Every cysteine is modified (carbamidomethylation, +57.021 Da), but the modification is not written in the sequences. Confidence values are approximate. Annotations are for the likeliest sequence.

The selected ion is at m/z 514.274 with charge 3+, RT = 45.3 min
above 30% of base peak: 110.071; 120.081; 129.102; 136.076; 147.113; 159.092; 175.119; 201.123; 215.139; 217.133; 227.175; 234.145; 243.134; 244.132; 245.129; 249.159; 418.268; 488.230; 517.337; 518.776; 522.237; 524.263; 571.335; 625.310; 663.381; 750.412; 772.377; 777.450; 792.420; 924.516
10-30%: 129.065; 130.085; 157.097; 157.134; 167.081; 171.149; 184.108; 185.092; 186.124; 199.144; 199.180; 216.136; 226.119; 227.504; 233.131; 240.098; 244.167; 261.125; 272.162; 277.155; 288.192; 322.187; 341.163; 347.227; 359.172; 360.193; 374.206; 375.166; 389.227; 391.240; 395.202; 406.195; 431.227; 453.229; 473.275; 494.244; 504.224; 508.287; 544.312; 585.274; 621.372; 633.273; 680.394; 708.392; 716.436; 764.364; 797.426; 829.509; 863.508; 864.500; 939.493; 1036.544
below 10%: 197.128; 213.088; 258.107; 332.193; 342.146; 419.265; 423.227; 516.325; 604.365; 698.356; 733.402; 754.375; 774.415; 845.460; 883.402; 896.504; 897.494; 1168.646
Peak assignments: y1+ at 147.11, y2+ at 234.15, y3+ at 347.23, y4+ at 418.27, y5+ at 517.34, y6+ at 680.39, y7+ at 777.45, y7++ at 389.23, y8+ at 924.52, b2+ at 243.13, b6+ at 764.36, y1-H2O+ at 129.10, y1-NH3+ at 130.09, y2-H2O+ at 216.14, y4-NH3++ at 201.12, y6-NH3+ at 663.38, y6-NH3++ at 332.19, b8-NH3++ at 504.22, a2+ at 215.14, internal ALS at 272.16, internal PYV at 360.19, internal PYVA at 431.23, internal MDKF at 522.24, internal PYVAL at 544.31, immonium F at 120.08, immonium Y at 136.08
Suggested sequence: LEMDKFPYVALSK
Match confidence: almost certain, 99%
PTMs: none | Explained intensity: 37% | Bond coverage: 9 of 12 | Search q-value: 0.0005 | Measured neutral mass: 1539.800 Da | Stretches of unproven order: L1-E2, M3-K5
Further peaks fit a co-eluting peptide: QMVFPFESGKPFK [z=3] - b3+ at 359.17, y7+ at 792.42, y8+ at 939.49, y9+ at 1036.54

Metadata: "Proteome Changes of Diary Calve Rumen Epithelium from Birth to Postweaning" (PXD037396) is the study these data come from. Derived from Bos taurus. Conditions of this sample: strain: Holstein; material: rumen epithelium. For digestion, trypsin was used. The instrument was Q Exactive HF, and the fragmentation method was HCD.